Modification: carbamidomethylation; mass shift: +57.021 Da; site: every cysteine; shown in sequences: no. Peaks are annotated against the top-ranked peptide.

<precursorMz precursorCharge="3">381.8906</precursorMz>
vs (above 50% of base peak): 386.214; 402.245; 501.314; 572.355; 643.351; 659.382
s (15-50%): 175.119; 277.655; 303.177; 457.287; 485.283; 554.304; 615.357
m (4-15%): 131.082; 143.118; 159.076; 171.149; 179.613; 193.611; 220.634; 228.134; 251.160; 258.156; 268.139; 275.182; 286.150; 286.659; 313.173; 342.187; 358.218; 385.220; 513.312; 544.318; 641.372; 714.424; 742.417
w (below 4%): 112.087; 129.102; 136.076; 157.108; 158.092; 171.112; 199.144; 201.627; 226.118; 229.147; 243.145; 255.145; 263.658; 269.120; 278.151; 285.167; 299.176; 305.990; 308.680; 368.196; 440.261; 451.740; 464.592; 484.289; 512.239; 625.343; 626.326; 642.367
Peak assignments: 175.119 -> y1 +R, 303.177 -> y2 +Q, 402.245 -> y3 +V, 201.627 -> y3++, 501.314 -> y4 +V, 251.160 -> y4++, 572.355 -> y5 +A, 659.382 -> y6 +S, 258.156 -> b2 +RT, 386.214 -> b3 +Q, 193.611 -> b3++, 485.283 -> b4 +V, 243.145 -> b4++, 286.659 -> b5++ +S, 643.351 -> b6 +A, 742.417 -> b7 +V, 157.108 -> y1-H2O, 158.092 -> y1-NH3, 285.167 -> y2-H2O, 286.150 -> y2-NH3, 385.220 -> y3-NH3, 484.289 -> y4-NH3, 641.372 -> y6-H2O, 554.304 -> b5-H2O, 277.655 -> b5-H2O++, 625.343 -> b6-H2O, 626.326 -> b6-NH3, 313.173 -> b6-H2O++, 358.218 -> a3, 457.287 -> a4, 615.357 -> a6, 714.424 -> a7, 131.082 -> int SA-CO, 143.118 -> int AV-CO, 159.076 -> int SA, 171.112 -> int AV, 171.149 -> int VV-CO, 199.144 -> int VV, 228.134 -> int QV, 112.087 -> R-NH3 immonium
Plausible peptides:
- RTQVSAVVQR - 99%
Theoretical neutral mass: 1142.6520 Da
Taxon: Homo sapiens
Precursor neutral mass: 1142.650 Da
Stretches of unproven order: R1-T2

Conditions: Sampled organism(s): Homo sapiens. Method used for fragmentation: HCD.